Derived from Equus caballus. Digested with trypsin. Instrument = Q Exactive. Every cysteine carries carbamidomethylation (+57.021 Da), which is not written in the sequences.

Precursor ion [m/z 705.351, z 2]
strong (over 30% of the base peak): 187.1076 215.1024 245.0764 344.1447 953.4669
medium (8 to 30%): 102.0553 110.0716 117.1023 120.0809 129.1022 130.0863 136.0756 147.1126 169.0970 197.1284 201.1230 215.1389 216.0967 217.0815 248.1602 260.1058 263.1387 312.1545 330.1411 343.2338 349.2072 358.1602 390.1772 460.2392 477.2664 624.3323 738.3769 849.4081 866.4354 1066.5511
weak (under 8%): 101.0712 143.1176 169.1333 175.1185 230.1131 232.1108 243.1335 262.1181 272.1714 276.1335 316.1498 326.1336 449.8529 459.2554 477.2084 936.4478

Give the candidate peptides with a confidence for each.
1) VDELSQNFQTTK	secure, 99%

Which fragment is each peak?
Imm-Q: 101.0712
Imm-E: 102.0553
Imm-F: 120.0809
y1-H2O+: 129.1022
y1-NH3+: 130.0863
y1+: 147.1126
a2+: 187.1076
internal LS: 201.1230
b2+: 215.1024
internal EL-CO: 215.1389
internal SQ: 216.0967
internal DE-CO: 217.0815
internal QT: 230.1131
internal EL: 243.1335
internal DE: 245.0764
y2+: 248.1602
internal NF: 262.1181
internal FQ: 276.1335
a3+: 316.1498
b3-H2O+: 326.1336
internal SQN: 330.1411
b3+: 344.1447
y3+: 349.2072
internal DEL: 358.1602
internal QNF: 390.1772
y4-H2O+: 459.2554
y4-NH3+: 460.2392
internal SQNF: 477.2084
y4+: 477.2664
y5+: 624.3323
y6+: 738.3769
y7-NH3+: 849.4081
y7+: 866.4354
y8-NH3+: 936.4478
y8+: 953.4669
y9+: 1066.5511

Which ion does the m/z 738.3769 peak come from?
Peak at m/z 738.3769, assigned y6+: the last 6 residues (NFQTTK), charge 1+.